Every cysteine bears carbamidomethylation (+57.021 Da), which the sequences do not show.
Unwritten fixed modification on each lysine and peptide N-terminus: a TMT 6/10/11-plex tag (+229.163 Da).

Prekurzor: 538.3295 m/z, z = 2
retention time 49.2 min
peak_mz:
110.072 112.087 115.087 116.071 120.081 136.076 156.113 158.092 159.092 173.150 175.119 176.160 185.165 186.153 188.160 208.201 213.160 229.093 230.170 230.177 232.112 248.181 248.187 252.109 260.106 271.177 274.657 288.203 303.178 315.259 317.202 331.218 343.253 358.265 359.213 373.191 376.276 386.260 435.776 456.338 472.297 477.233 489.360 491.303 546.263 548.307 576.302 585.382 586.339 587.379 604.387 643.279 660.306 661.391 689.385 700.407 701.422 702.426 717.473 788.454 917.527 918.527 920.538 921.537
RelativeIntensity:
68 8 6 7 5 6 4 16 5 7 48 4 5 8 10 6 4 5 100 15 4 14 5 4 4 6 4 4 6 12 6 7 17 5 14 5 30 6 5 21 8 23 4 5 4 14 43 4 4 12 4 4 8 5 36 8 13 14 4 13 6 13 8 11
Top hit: SCVIVIR
Estimated confidence: uncertain, 60%
Also possible: SCVIVLR - uncertain, 40%
Observed mass: 1074.644 Da
Ion assignments for the leading candidate: {"imm R-NH3": 112.087, "y1-NH3": 158.092, "y1": 175.119, "tag ion": 230.170, "y2-NH3": 271.177, "y2": 288.203, "b1": 317.202, "internal CVI": 373.191, "b2": 477.233, "a3": 548.307, "b3": 576.302, "a4": 661.391, "b4": 689.385, "b5": 788.454}

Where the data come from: Organism: Homo sapiens. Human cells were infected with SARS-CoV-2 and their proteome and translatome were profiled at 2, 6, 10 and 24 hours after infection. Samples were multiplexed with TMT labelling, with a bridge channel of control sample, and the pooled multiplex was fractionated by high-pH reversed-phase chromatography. Digestion: trypsin. MS instrument: Q Exactive HF | fragmentation: HCD.